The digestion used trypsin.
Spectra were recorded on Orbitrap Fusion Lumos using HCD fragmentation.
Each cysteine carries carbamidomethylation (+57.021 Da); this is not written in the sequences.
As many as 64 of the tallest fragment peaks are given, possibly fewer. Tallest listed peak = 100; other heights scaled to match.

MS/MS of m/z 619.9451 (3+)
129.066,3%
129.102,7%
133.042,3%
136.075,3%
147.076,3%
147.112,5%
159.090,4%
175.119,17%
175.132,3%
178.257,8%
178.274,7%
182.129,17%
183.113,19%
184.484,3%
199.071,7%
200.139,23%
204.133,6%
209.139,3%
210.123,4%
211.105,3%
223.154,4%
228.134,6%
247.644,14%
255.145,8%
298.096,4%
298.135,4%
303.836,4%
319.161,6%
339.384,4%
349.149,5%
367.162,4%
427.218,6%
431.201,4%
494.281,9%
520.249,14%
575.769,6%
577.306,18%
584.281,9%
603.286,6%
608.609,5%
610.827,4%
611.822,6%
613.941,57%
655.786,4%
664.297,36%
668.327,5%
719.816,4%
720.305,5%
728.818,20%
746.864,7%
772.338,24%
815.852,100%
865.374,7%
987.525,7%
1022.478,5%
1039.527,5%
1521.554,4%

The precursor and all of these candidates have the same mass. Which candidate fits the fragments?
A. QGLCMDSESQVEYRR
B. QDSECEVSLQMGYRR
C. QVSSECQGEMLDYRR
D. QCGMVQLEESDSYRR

Answer: C

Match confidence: 99%
Peak annotations: 133.042 [imm. C(cam)] | 136.075 [imm. Y] | 175.119 [y1] | 200.139 [a2] | 210.123 [b2-H2O] | 211.105 [b2-NH3] | 228.134 [b2] | 247.644 [y3(2+)] | 298.135 [b3-NH3] | 427.218 [y6(2+)] | 494.281 [y3] | 520.249 [y8(2+)] | 575.769 [y9-NH3(2+)] | 584.281 [y9(2+)] | 613.941 [precursor-H2O(3+)] | 655.786 [y10-NH3(2+)] | 664.297 [y10(2+)] | 719.816 [y11-H2O(2+)] | 720.305 [y11-NH3(2+)] | 728.818 [y11(2+)] | 772.338 [y12(2+)] | 815.852 [y13(2+)] | 865.374 [y14(2+)] | 1022.478 [y8-NH3]